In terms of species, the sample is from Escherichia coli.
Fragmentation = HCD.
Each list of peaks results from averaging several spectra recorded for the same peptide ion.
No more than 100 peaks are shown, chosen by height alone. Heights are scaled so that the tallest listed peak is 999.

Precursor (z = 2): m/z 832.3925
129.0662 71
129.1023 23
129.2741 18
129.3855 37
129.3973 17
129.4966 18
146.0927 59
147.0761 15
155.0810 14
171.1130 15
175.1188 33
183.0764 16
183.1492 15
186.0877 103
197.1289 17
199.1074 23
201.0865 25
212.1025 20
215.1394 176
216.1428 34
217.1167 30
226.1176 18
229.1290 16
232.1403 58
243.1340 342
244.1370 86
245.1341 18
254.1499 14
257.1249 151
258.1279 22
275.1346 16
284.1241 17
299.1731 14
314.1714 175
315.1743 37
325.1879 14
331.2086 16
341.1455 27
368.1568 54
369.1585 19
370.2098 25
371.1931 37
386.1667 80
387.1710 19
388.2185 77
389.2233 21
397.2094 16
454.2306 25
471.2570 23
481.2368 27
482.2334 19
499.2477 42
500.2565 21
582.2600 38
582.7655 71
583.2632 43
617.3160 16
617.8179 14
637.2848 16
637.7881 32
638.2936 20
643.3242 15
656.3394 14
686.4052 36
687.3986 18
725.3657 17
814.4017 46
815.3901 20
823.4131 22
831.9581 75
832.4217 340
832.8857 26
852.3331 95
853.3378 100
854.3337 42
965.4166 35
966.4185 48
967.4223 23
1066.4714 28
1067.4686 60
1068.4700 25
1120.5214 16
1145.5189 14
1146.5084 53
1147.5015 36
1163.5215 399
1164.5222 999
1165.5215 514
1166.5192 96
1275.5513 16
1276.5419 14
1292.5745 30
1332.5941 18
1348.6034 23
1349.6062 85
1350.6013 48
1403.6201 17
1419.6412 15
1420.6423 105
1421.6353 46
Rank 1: IEAGQPTICSETCVGR, 90%
PTMs: none
Formula: C67H114N20O25S2
Monoisotopic mass: 1662.7705 Da
Stretches of unproven order: I1-E2, P6-C13
Interpreted peaks: 175.1188 (y1) | 215.1394 (a2) | 216.1428 (a2 M+1) | 232.1403 (y2) | 243.1340 (b2) | 244.1370 (b2 M+1) | 257.1249 (internal AGQ) | 258.1279 (internal AGQ M+1) | 314.1714 (b3) | 315.1743 (b3 M+1) | 331.2086 (y3) | 371.1931 (b4) | 386.1667 (internal EAGQ) | 387.1710 (internal EAGQ M+1) | 471.2570 (a5) | 481.2368 (b5-H2O) | 499.2477 (b5) | 500.2565 (b5 M+1) | 1332.5941 (y13-H2O)